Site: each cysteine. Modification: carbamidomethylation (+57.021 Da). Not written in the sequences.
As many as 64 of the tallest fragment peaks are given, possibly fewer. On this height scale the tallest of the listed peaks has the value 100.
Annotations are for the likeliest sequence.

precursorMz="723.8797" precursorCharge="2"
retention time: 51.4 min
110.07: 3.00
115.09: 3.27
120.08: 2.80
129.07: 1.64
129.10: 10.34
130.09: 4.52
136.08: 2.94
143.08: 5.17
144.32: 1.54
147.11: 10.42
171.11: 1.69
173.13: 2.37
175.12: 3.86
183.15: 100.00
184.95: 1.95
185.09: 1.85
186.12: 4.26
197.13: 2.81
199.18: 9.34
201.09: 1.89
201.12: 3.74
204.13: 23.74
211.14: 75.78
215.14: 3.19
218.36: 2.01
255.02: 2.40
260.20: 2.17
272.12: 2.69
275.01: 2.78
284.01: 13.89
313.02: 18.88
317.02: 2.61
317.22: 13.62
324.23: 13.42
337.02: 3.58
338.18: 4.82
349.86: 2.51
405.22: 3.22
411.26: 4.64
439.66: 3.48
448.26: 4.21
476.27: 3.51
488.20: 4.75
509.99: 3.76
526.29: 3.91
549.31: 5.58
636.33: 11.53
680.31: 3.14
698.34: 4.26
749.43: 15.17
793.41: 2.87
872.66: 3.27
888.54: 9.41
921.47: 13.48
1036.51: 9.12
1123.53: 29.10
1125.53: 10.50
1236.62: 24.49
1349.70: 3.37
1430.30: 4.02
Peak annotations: {"y1": 147.11, "y2": 204.13, "y3": 317.22, "y4": 448.26, "y5": 549.31, "y6": 636.33, "y7": 749.43, "y9": 921.47, "y10": 1036.51, "y11": 1123.53, "y12": 1236.62, "y13": 1349.70, "b2": 211.14, "b3": 324.23, "b4": 411.26, "b5": 526.29, "b7": 698.34, "y1-H2O": 129.10, "y1-NH3": 130.09, "y2-H2O": 186.12, "b8-H2O": 793.41, "a2": 183.15, "int(IG)": 171.11, "int(LS-CO)": 173.13, "int(LS)": 201.12}
ID: PLLSDGDLSTMIGK (99%)
PTMs: none; Molecular formula: C62H107N15O22S; Calculated mass: 1445.7436 Da; Mass error: +0.9 ppm; Cleavages seen: 12 of 13; Order not fixed by the main ion series: G6-D7

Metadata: organism=Homo sapiens. Precursors were fragmented using HCD.